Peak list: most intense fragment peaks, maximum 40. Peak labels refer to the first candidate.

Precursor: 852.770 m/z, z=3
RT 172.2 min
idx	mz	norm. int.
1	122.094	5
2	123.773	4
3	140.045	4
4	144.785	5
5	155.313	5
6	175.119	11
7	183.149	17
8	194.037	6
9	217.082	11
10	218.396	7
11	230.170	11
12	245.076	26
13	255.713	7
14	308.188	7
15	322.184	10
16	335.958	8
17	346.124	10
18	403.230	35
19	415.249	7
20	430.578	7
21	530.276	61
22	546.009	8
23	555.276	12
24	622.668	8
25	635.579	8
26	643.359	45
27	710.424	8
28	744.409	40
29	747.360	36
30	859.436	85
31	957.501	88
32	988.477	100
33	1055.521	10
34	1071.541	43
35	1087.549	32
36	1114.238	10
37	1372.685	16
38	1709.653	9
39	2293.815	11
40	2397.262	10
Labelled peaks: 175.119 y1+, 403.230 y3+, 747.360 y6+, 957.501 y8+, 1071.541 y9+, 415.249 b2+, 530.276 b3+, 643.359 b4+, 744.409 b5+, 859.436 b6+, 988.477 b7+, 1087.549 b8+, 1372.685 b11+, 217.082 int. TD, 245.076 int. DE, 346.124 int. TDE, 555.276 int. PIQTD, 230.170 intact tag
Candidate: (+229.16)-ANDITDEVLDGLNPIQTDVER
Confidence: firm
Modified residues: a TMT 6/10/11-plex tag on the N-terminus | Molecular formula: C105[13C]4H179N28[15N]O41 | Cleavages seen: 13 of 20 | Protein match: Laminin subunit alpha-3 (LAMA3, Q16787) | Neutral mass: 2555.288 Da | Residues the ladder does not order: A1-N2, L9-G11, P14-I15, Q16-D18, V19-E20

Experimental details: Organism(s): Homo sapiens. Conditions of this sample: material: lung tissue; clinical group: never-smoker lung adenocarcinoma without EGFR or ALK alteration; extract: tryptic peptides, high-pH reversed-phase fraction, global proteome; fraction: 15. Digestion: trypsin. Mass spectrometer Q Exactive, fragmentation HCD.